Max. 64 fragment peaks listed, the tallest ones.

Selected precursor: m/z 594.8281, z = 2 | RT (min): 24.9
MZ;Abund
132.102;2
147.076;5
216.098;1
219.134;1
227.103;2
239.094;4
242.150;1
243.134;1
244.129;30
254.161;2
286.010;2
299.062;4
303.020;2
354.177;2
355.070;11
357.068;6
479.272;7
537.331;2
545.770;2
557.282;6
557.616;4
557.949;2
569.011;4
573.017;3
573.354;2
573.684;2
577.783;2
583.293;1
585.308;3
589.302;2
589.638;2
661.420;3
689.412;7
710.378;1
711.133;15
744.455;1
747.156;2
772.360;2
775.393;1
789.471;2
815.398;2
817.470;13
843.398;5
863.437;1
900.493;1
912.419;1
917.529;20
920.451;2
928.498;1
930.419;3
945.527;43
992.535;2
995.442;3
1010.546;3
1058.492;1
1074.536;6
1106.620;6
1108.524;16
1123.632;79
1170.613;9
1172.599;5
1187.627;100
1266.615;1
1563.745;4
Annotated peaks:
y1 +Q	147.076
y2 +P	244.129
y6	710.378
b2 +RP	254.161
b4 +PQ	479.272
b6 +PI	689.412
b7 +Q	817.470
b8 +Q	945.527
y2-NH3	227.103
y3-H2O	354.177
b8-NH3	928.498
a7	789.471
a8	917.529
Interpretation: RPPQPIQQPQ 99%
Mods: none
Theoretical neutral mass: 1187.6411 Da
Error: +0.5 ppm
Explained intensity: 28%
Bond coverage: 6 of 9
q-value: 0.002
Taxon: Homo sapiens

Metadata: The sample was taken from Homo sapiens. The sample: strain: C1R.B*07:02; material: B-lymphoblastoid cells; genotype: transfected with HLA-B*07:02; treatment: uninfected; extract: HLA class I peptides immunopurified with W6/32 antibody; fraction: pool 6. Digestion enzyme: none used. Spectrometer: Q Exactive.